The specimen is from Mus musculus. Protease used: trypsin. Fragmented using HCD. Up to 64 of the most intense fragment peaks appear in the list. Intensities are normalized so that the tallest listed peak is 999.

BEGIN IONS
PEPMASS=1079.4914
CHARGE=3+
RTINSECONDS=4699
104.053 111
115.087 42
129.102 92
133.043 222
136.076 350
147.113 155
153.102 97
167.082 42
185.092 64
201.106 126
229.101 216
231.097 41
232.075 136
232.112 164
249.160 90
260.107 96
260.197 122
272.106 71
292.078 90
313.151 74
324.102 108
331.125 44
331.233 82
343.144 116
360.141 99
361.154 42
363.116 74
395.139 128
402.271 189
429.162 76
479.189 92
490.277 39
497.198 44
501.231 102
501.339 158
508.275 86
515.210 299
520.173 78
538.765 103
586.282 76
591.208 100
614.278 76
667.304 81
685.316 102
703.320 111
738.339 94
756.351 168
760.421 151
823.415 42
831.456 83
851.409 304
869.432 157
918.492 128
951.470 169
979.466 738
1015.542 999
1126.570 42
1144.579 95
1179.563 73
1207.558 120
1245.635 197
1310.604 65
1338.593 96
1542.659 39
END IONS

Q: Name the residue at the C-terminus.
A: Lysine (K)

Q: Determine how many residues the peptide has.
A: Number of residues: 29.

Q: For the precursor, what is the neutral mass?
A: The m/z less the proton mass (1.00728), all multiplied by 3, is 3235.452 Da.

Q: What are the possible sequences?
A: YLGRMTEQPMMC[Carbamidomethyl]AYC[Carbamidomethyl]VTEPSAGSDVAAIK [99%]

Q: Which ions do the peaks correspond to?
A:
104.053 imm. M
129.102 y_1-H2O
133.043 imm. C(cam)
136.076 imm. Y
147.113 y_1
167.082 internal PS-H2O
185.092 internal PS
201.106 internal PM-CO
229.101 internal PM
231.097 internal TE
232.075 internal C[Carbamidomethyl]A
232.112 internal C[Carbamidomethyl]V-CO
249.160 a_2
260.107 internal C[Carbamidomethyl]V
260.197 y_2
292.078 internal MC[Carbamidomethyl]
313.151 internal PSAG
324.102 internal YC[Carbamidomethyl]
331.125 internal AGSD
331.233 y_3
343.144 internal C[Carbamidomethyl]VT-H2O
360.141 internal PMM
361.154 internal C[Carbamidomethyl]VT
363.116 internal MC[Carbamidomethyl]A
395.139 internal C[Carbamidomethyl]AY
402.271 y_4
490.277 b_4
501.339 y_5
508.275 y_11 2+
515.210 internal PSAGSD
520.173 internal PMMC[Carbamidomethyl]
538.765 b_9 2+
591.208 internal PMMC[Carbamidomethyl]A
760.421 y_8
823.415 a_7
831.456 y_9
851.409 b_7
918.492 y_10
951.470 a_8
979.466 b_8
1015.542 y_11
1126.570 y_12-H2O
1144.579 y_12
1179.563 a_10
1207.558 b_10
1245.635 y_13
1310.604 a_11
1338.593 b_11

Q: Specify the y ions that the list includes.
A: y1, y2, y3, y4, y5, y8, y9, y10, y11, y12 and y13.